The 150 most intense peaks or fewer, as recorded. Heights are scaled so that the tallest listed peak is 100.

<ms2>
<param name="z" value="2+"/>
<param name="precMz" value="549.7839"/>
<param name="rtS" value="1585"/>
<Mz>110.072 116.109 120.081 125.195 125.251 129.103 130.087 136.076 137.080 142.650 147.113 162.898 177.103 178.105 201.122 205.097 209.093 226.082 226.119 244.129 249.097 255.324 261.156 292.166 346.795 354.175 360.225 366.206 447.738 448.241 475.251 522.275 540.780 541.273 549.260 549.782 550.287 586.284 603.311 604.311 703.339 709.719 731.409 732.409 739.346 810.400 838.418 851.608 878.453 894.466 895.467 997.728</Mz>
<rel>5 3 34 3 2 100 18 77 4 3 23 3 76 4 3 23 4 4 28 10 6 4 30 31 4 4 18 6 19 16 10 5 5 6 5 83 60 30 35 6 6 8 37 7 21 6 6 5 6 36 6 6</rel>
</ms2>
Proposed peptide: GFYKQDVNK
Match confidence: 0.99
Modified residues: none; Molecular formula: C50H75N13O15; Calculated monoisotopic mass: 1097.5506 Da; Intensity explained: 87%; Species: Homo sapiens; Neutral mass: 1097.553 Da; Order taken from the database: G1-F2
Assignments: 120.081: immonium F | 129.103: y1-H2O | 130.087: y1-NH3 | 136.076: immonium Y | 137.080: immonium Y 13C | 147.113: y1 | 177.103: a2 | 178.105: a2 13C | 205.097: b2 | 244.129: y2-NH3 | 261.156: y2 | 292.166: int(YK) | 360.225: y3 | 366.206: y6 2+ | 447.738: y7 2+ | 448.241: y7 2+ 13C | 475.251: y4 | 540.780: precursor-H2O 2+ | 541.273: precursor-NH3 2+ | 549.782: precursor 2+ | 550.287: precursor 2+ 13C | 586.284: y5-NH3 | 603.311: y5 | 604.311: y5 13C | 731.409: y6 | 732.409: y6 13C | 739.346: b6 | 838.418: b7 | 894.466: y7 | 895.467: y7 13C

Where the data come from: Sample source (organism): Homo sapiens. Protease: trypsin. Fragmentation technique: HCD.